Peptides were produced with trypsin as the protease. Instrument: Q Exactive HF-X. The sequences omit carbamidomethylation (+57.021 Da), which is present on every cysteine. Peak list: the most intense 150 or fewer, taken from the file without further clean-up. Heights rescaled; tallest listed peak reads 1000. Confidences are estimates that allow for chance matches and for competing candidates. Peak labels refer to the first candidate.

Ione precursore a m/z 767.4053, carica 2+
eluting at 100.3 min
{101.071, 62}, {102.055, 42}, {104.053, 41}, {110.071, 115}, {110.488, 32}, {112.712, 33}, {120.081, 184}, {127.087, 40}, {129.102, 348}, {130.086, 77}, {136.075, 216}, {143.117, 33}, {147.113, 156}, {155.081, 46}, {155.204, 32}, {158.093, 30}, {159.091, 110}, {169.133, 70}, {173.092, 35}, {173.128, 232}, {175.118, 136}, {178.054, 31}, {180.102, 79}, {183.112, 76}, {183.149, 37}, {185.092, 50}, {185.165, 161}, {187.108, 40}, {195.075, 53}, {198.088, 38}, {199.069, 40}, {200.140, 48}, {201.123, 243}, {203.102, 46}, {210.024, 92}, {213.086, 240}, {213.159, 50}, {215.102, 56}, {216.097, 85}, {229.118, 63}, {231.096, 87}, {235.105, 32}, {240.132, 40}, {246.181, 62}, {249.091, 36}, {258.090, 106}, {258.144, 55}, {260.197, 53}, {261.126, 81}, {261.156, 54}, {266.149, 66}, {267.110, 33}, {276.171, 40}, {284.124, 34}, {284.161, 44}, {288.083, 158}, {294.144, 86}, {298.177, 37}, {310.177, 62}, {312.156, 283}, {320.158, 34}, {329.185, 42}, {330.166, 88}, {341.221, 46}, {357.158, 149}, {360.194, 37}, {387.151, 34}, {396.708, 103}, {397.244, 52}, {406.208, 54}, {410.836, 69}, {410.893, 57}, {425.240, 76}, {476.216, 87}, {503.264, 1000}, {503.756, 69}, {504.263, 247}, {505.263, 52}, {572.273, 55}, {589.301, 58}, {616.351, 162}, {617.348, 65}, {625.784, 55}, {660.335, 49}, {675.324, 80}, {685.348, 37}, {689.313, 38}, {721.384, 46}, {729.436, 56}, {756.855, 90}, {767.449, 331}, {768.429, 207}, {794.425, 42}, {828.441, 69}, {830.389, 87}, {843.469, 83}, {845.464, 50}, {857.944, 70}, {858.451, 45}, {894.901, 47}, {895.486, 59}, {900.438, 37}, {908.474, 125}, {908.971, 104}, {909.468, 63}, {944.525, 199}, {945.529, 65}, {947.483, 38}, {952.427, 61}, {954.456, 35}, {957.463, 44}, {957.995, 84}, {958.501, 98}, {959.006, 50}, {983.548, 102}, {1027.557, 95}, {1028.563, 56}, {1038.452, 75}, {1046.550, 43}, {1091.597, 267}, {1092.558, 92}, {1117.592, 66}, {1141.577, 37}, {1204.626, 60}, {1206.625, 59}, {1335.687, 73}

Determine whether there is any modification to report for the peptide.
Yes. Reportable: oxidation on M5.

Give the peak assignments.
102.055 is a1, 104.053 is M immonium, 129.102 is y1-H2O, 130.086 is y1-NH3, 147.113 is y1, 203.102 is a2, 213.086 is b2-H2O, 231.096 is b2, 246.181 is y2, 312.156 is b3-H2O, 330.166 is b3, 341.221 is internal-NIL, 357.158 is internal-PCV, 360.194 is internal-VIM[Oxidation], 406.208 is y3, 425.240 is b4-H2O, 476.216 is internal-IM[Oxidation]TN, 503.264 is y4, 504.263 is y4 isotope, 505.263 is y4 2nd isotope, 572.273 is b5-H2O, 616.351 is y5, 729.436 is y6, 843.469 is y7, 900.438 is b8-H2O, 944.525 is y8, 945.529 is y8 isotope, 1027.557 is y9-CH4SO, 1028.563 is y9-CH4SO isotope, 1204.626 is y10

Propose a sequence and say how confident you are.
ETVIM[Oxidation]TNILPCVK
Posterior probability: 99%